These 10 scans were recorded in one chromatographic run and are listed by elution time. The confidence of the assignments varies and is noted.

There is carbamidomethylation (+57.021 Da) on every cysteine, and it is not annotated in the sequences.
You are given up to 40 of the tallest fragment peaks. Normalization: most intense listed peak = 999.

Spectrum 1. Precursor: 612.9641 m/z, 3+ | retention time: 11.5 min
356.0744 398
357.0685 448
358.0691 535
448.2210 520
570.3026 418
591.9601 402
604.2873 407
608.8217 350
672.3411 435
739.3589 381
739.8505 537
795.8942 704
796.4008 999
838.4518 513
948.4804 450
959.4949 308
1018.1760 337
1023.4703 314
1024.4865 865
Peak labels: -
Proposed peptide: none found

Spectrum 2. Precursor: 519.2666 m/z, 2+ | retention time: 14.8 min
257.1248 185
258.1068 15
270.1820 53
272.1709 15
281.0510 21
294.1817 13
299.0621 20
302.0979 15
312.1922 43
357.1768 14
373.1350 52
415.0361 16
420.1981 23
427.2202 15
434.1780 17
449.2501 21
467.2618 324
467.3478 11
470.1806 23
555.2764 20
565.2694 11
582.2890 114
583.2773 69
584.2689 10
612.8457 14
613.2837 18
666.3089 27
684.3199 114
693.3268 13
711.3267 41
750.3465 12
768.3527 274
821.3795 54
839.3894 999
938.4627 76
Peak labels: -
Proposed peptide: unidentified

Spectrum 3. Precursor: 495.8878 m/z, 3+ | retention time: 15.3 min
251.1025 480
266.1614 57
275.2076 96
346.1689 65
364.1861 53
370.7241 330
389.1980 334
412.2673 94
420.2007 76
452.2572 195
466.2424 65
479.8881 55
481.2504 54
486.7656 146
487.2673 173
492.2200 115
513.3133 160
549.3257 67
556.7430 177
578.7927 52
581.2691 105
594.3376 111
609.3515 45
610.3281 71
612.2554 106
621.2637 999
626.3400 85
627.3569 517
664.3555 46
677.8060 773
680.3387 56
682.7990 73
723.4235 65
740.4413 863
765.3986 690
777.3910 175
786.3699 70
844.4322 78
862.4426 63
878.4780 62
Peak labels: 420.2007 (y(3)), 346.1689 (y(5)(2+)), 492.2200 (y(7)(2+)), 556.7430 (y(8)(2+)), 621.2637 (y(9)(2+)), 677.8060 (y(10)(2+)), 612.2554 (y(9)-18(2+))
Proposed peptide: MLEEYERDNMR [secure]
Theoretical neutral mass: 1484.6388 Da; Precursor mass error: +1.9 ppm; Cleavages seen: 6 of 10; Stretches of unproven order: Y5-E6, R7-D8, N9-R11
Further peaks fit a co-eluting peptide: LITDTTVTK (2+, m/z 496.29): 549.3257 (y(5)), 664.3555 (y(6)), 765.3986 (y(7)), 878.4780 (y(8))

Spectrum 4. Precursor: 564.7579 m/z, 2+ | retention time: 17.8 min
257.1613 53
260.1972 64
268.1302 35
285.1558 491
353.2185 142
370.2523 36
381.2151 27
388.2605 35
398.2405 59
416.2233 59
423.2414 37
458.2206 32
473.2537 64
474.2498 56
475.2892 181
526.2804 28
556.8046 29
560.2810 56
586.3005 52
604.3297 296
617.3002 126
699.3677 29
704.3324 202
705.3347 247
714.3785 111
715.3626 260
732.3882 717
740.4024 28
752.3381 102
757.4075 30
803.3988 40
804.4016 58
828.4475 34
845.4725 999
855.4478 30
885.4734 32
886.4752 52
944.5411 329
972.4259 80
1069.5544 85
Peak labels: -
Proposed peptide: not identified
Some peaks fit a peptide that may have been co-isolated: ANVLQESQLK (2+, m/z 565.31): 260.1972 (y(2)), 285.1558 (b(3)), 398.2405 (b(4)), 475.2892 (y(4)), 604.3297 (y(5)), 732.3882 (y(6)), 845.4725 (y(7)), 944.5411 (y(8))

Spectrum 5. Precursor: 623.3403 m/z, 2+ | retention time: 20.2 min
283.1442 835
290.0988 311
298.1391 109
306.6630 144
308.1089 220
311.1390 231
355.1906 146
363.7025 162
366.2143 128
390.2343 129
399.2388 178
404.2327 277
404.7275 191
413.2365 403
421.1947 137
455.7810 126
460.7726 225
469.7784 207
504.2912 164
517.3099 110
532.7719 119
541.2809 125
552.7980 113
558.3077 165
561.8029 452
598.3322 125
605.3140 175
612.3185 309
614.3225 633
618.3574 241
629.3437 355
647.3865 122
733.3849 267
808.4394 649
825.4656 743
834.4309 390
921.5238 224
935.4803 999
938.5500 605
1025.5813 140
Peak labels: 647.3865 (y(5))
Proposed peptide: LNAHYPVLYR [uncertain]

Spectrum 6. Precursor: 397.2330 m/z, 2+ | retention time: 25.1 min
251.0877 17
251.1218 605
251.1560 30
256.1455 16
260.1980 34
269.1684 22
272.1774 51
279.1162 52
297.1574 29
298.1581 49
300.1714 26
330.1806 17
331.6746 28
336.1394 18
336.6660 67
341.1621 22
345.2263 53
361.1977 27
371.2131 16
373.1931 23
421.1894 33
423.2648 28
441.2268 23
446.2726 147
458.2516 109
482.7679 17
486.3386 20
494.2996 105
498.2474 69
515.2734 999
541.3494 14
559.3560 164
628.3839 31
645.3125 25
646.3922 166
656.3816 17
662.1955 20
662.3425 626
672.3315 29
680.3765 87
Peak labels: 345.2263 (y(3)), 446.2726 (y(4)), 559.3560 (y(5)), 646.3922 (y(6)), 541.3494 (y(5)-18), 628.3839 (y(6)-18), 330.1806 (b(3)-18)
Proposed peptide: FSLTLGR [probable]
Theoretical neutral mass: 792.4494 Da; Precursor mass error: +2.6 ppm; Cleavages seen: 4 of 6; Stretches of unproven order: L5-R7

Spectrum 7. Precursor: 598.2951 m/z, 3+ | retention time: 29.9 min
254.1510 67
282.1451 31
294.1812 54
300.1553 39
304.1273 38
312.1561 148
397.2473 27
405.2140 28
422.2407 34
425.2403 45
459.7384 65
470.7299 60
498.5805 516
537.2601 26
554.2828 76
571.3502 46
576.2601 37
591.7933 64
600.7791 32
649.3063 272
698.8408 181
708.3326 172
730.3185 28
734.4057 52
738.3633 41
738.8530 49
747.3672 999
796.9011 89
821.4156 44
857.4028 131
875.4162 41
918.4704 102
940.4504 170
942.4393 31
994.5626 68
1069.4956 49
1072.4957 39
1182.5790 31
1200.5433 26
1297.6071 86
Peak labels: -
Proposed peptide: unassigned

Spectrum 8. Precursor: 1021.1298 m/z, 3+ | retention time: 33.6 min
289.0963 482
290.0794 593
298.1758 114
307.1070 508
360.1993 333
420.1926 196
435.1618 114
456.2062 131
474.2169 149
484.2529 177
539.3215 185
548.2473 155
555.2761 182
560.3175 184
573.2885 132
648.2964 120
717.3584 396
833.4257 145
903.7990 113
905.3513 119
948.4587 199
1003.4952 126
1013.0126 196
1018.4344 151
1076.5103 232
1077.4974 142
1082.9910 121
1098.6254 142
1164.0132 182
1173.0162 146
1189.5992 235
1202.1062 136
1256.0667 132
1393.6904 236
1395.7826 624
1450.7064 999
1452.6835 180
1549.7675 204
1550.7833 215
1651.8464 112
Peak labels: -
Proposed peptide: no confident match
Some peaks fit a peptide that may have been co-isolated: TTSTTVGGFLQDSWSIANR (2+, m/z 1021.00): 360.1993 (y(3)), 560.3175 (y(5)), 833.4257 (y(7)), 948.4587 (y(8)), 1076.5103 (y(9)), 1189.5992 (y(10)), 1393.6904 (y(12)), 1450.7064 (y(13)), 1549.7675 (y(14))

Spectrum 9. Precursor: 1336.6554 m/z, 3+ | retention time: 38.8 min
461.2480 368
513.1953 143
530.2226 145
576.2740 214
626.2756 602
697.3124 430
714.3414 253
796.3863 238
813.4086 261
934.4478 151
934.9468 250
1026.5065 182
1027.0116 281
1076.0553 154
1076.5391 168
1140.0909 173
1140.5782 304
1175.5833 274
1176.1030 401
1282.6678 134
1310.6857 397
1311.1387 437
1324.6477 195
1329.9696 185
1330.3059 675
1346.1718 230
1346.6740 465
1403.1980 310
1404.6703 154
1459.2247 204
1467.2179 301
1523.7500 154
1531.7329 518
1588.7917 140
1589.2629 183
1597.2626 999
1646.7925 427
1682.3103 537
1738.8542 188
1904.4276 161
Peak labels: -
Proposed peptide: unassigned

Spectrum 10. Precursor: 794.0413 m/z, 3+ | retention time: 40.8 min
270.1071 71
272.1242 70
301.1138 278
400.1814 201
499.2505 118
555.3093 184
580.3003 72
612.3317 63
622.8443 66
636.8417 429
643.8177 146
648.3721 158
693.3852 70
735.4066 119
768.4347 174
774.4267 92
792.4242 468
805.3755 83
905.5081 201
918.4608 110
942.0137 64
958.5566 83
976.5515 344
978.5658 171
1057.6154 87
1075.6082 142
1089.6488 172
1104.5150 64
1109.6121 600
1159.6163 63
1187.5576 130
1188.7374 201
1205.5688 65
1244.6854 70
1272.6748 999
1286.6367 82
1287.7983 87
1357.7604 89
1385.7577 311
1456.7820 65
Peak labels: -
Proposed peptide: no confident match

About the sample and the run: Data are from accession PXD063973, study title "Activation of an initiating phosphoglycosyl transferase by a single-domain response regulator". Species: Myxococcus xanthus DK 1622. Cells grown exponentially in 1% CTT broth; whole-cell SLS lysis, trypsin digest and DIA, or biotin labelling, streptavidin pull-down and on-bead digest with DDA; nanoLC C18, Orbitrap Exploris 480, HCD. Recorded for this sample: strain: DK1622 background; material: cells. The protease here was trypsin. Fragmentation by HCD; spectra measured on Orbitrap Exploris 480.